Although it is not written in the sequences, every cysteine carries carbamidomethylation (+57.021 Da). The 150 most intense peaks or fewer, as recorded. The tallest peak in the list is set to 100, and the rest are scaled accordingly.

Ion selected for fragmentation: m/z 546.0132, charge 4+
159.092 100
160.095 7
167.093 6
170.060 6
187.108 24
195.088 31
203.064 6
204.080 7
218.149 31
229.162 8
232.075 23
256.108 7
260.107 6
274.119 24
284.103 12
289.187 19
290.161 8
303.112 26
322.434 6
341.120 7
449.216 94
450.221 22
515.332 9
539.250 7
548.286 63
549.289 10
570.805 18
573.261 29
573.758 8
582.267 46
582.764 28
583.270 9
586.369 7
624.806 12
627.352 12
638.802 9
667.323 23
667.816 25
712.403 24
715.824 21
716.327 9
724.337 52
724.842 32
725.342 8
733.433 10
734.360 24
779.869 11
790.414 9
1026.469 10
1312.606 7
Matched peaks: imm W at 159.092 | imm W+i at 160.095 | a2 at 167.093 | b2 at 195.088 | int(CA-CO) at 204.080 | y2 at 218.149 | int(CA) at 232.075 | int(VC) at 260.107 | y3 at 289.187 | b3-H2O at 290.161 | int(CAA) at 303.112 | y4 at 449.216 | y4+i at 450.221 | y5 at 548.286 | y5+i at 549.289 | b10-H2O²⁺ at 573.261 | b10-H2O²⁺+i at 573.758 | b10²⁺ at 582.267 | b10²⁺+i at 582.764 | b10²⁺+2i at 583.270 | b11²⁺ at 638.802 | b12²⁺ at 667.323 | b13-NH3²⁺ at 715.824 | b13-NH3²⁺+i at 716.327 | b13²⁺ at 724.337 | b13²⁺+i at 724.842 | b13²⁺+2i at 725.342 | y6 at 734.360
Interpretation: HGLDNYRGYSLGNWVCAAK
Estimated confidence: high, 99%
Competing matches: none in contention
Mods: only the fixed ones
Elemental formula: C96H141N29O28S
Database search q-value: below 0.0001

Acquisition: The sample was obtained from Caulobacter vibrioides. Formaldehyde-crosslinked cells grown in M2G with xylose were lysed (French press, Triton X-100), anti-FLAG magnetic bead pull-down, on-bead trypsin digestion, C18 cleanup, LC-MS/MS on Q Exactive Plus. Sample details: strain: NA1000 derivative; material: cells; extract: anti-FLAG co-immunoprecipitation after formaldehyde crosslinking. The protease used was trypsin. The measurements used Q Exactive Plus as the mass spectrometer and HCD for fragmentation.